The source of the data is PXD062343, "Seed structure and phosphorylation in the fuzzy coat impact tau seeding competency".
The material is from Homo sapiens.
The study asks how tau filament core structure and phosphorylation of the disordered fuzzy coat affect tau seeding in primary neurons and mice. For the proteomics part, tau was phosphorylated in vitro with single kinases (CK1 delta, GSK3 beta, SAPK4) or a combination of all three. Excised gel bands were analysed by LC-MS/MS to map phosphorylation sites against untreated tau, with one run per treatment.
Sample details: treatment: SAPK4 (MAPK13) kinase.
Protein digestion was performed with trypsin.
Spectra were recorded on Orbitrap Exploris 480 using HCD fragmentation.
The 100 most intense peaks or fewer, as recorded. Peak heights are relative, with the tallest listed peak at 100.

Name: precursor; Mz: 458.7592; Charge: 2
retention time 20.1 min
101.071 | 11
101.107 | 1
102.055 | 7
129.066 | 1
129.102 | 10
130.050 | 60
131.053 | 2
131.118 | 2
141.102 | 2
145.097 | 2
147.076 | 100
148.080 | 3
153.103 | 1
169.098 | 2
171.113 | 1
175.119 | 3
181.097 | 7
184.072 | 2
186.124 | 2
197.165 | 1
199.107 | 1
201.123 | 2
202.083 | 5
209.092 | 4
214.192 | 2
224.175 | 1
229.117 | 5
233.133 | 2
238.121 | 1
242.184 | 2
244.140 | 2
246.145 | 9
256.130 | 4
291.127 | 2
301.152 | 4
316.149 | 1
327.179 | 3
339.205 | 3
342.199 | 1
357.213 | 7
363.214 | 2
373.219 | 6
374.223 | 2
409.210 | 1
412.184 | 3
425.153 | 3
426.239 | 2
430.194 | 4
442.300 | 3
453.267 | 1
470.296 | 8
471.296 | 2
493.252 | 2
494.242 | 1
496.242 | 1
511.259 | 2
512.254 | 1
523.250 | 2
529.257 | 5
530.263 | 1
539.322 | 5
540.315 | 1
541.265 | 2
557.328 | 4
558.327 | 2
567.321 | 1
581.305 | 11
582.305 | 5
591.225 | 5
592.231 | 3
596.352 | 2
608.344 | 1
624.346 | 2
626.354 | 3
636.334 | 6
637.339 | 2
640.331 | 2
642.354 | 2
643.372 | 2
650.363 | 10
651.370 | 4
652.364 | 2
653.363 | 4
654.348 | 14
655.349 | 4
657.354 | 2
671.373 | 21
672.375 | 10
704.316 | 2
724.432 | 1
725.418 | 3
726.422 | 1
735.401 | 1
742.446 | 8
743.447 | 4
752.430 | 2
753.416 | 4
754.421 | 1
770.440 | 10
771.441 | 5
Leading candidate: KLDLSNVQ - secure
PTMs: none
Calculated monoisotopic mass: 915.5025 Da
Explained intensity: 67%
Bond coverage: 6 of 7
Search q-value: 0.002
Species: Homo sapiens
Precursor neutral mass: 915.504 Da
Peptide ends: one end was not made by the enzyme
Ion assignments: Q immonium at 101.07, a(1) at 101.11, y(1)-H2O at 129.07, y(1)-NH3 at 130.05, y(1)-NH3 isotope at 131.05, y(1) at 147.08, y(1) isotope at 148.08, SN-H2O internal at 184.07, LS internal at 201.12, SN internal at 202.08, a(2) at 214.19, b(2)-H2O at 224.18, y(2)-NH3 at 229.12, b(2) at 242.18, y(2) at 246.15, SNV internal at 301.15, DLS internal at 316.15, b(3)-H2O at 339.21, LDL internal at 342.20, b(3) at 357.21, y(4)-NH3 at 430.19, a(4) at 442.30, b(4)-NH3 at 453.27, b(4) at 470.30, b(4) isotope at 471.30, b(5)-H2O at 539.32, b(5) at 557.33, b(5) isotope at 558.33, a(6) at 643.37, b(6)-H2O at 653.36, b(6)-NH3 at 654.35, b(6)-NH3 isotope at 655.35, b(6) at 671.37, b(6) isotope at 672.38, a(7) at 742.45, a(7) isotope at 743.45, b(7)-H2O at 752.43, b(7)-NH3 at 753.42, b(7)-NH3 isotope at 754.42, b(7) at 770.44, b(7) isotope at 771.44